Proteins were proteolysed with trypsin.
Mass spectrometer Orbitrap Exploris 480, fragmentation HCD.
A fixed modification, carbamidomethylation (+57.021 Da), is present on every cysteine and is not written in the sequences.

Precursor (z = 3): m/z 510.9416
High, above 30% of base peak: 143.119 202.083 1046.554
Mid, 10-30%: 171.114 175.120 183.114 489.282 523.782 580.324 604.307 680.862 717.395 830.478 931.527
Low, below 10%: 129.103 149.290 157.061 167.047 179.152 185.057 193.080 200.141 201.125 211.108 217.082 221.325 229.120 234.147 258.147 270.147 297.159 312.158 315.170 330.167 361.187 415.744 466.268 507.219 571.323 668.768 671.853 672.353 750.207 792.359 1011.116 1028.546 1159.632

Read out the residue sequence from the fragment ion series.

Charge 3+ and m/z 510.9416 put the neutral mass of the precursor at 1529.803 Da.

y ions: C-terminus first, starting mass water plus a proton (19.018):
y1 175.120: +156.102 = R
y 361.187: +186.067 = possibly W, or A + D, or E + G (order not shown)
y 489.282: +128.095 = K
y 604.307: +115.025 = D
y 717.395: +113.088 = L/I
y 830.478: +113.083 = L/I
y 931.527: +101.049 = T
y 1046.554: +115.027 = a gap consistent with D
y 1159.632: +113.078 = L/I
Last y ion to whole peptide (MH+): 371.18 = a gap, not read here

From a start of one proton (1.007), the b ions read from the N-terminal end:
b2 171.114: +170.107 = possibly A + V, or G + L/I (order not shown)
b3 258.147: +87.033 = S

Joining the ladders at b 258.147 and y 1159.632: 114.04 = N

These singly charged ions give only part of the sequence: <170.107>SNL<115.027>TLLDK<186.067>R. L = Leu or Ile.

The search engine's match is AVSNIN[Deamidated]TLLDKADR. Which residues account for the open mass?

AV weighs 170.106, for the gap of 170.107.
N[Deamidated] weighs 115.027, for the gap of 115.027.
AD weighs 186.064, for the gap of 186.067.
Its calculated mass is 1529.805 Da, and the precursor gives 1529.803.

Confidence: high, 99%
Peak assignments:
- 143.119: a2
- 202.083: int SN
- 1046.554: y9
- 717.395: y6
- 604.307: y5
- 680.862: y12++
- 171.114: b2
- 830.478: y7
- 931.527: y8
- 489.282: y4
- 175.120: y1
- 523.782: y9++
- 580.324: y10++
- 200.141: int KA
- 361.187: y3
- 672.353: y12-NH3++
- 466.268: y8++
- 1159.632: y10
- 312.158: int IN[Deamidated]T-H2O
- 1028.546: y9-H2O
- 330.167: int IN[Deamidated]T
- 315.170: int SNI
- 229.120: int IN[Deamidated]
- 415.744: y7++
- 201.125: int IN[Deamidated]-CO
- 571.323: y10-H2O++
- 258.147: b3
- 217.082: int N[Deamidated]T
- 671.853: y12-H2O++
- 297.159: int SNI-H2O